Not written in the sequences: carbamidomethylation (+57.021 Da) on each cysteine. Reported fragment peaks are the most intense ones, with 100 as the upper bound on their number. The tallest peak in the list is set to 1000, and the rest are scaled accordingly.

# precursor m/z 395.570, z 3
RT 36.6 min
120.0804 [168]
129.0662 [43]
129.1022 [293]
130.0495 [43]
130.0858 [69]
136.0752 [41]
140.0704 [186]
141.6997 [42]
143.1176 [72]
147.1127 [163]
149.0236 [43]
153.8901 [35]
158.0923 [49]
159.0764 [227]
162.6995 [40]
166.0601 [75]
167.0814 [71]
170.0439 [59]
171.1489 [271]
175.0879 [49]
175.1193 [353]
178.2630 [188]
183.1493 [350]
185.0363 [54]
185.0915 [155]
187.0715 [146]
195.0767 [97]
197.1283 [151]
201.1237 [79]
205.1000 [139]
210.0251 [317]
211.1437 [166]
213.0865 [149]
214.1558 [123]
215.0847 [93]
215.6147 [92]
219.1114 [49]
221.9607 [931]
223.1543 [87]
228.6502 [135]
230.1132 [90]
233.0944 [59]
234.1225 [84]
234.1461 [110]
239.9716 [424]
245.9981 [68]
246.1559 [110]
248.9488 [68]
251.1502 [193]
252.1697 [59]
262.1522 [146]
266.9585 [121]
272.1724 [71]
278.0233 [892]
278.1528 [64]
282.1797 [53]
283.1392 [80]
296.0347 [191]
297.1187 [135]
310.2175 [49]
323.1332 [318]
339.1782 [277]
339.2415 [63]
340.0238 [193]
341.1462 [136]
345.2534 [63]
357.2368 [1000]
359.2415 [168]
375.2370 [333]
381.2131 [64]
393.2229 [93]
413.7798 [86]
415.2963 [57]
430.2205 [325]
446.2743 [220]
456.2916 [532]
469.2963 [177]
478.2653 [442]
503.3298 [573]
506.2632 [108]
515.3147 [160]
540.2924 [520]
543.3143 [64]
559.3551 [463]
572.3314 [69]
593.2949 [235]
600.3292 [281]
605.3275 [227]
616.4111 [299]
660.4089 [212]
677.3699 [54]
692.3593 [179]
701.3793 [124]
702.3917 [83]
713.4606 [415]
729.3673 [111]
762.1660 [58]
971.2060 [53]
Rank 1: ETQIPLKLSR
Reliability: uncertain
Lower-ranked matches: ETQIPLKISR (uncertain)
Observed mass: 1183.688 Da
Assigned peaks for the first candidate: 158.09 y1-NH3, 175.12 y1, 213.09 b2-H2O, 252.17 y4++, 262.15 y2, 339.24 internal PLK, 341.15 b3-H2O, 357.24 y6++, 375.24 y3, 413.78 y7++, 469.30 y8-NH3++, 503.33 y4, 616.41 y5, 713.46 y6
Likely co-fragmented peptide: VVDPFSK (2+), giving 147.11 y1, 234.15 y2, 381.21 y3, 478.27 y4, 593.29 y5, 692.36 y6

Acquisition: The sample comes from Mus musculus. Sample conditions: material: liver; time: adult; extract: 80S ribosome (monosome) proteins. Digestion enzyme: trypsin. Note that the data were acquired on Orbitrap Fusion Lumos with HCD fragmentation.